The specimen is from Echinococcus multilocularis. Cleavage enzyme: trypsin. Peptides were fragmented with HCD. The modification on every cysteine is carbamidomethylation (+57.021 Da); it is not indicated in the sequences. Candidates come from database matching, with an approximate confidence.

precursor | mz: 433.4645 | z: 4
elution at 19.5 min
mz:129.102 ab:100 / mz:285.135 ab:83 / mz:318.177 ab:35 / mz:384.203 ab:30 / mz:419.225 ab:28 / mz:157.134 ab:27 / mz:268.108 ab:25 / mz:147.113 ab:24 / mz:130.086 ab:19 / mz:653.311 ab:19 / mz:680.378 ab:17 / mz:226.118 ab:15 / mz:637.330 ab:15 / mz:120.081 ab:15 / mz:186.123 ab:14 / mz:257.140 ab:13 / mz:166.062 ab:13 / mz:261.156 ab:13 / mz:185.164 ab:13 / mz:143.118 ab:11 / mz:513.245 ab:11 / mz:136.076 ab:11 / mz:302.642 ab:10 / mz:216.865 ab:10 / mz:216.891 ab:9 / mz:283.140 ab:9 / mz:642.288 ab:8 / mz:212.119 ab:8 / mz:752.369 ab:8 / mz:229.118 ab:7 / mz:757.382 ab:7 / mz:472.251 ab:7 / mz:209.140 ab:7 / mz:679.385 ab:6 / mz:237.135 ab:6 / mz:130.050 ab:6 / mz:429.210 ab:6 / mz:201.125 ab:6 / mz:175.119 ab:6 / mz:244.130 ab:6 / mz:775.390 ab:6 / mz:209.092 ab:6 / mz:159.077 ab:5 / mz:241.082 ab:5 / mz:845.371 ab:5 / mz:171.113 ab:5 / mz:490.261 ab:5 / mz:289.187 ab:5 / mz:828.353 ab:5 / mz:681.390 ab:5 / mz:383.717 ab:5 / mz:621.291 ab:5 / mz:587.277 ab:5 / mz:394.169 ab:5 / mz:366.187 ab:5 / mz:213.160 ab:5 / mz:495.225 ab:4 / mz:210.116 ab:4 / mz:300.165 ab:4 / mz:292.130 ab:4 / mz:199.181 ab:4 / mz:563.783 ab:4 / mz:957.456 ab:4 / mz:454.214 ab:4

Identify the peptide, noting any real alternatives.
{"FHVEEEGKGLDATGNK": 0.99}

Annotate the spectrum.
120.081 immonium F, 129.102 y1-H2O, 130.086 y1-NH3, 143.118 internal GL-CO, 147.113 y1, 159.077 internal TG, 171.113 internal GL, 186.123 internal GK, 201.125 internal VE-CO, 209.140 internal HV-CO, 210.116 y4 2+, 229.118 internal VE, 237.135 internal HV, 244.130 y2-NH3, 257.140 a2, 261.156 y2, 285.135 b2, 300.165 y3-H2O, 318.177 y3, 384.203 b3, 419.225 y4, 429.210 precursor-NH3 4+, 472.251 y5-H2O, 490.261 y5, 513.245 b4, 563.783 b10 2+, 587.277 y6-H2O, 621.291 b11 2+, 642.288 b5, 757.382 y8-H2O, 775.390 y8, 828.353 b7

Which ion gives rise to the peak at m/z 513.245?
For m/z 513.245, the assignment is b4: the first 4 residues (FHVE), charge 1+.

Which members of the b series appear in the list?
b2, b3, b4, b5, b7, b10 and b11.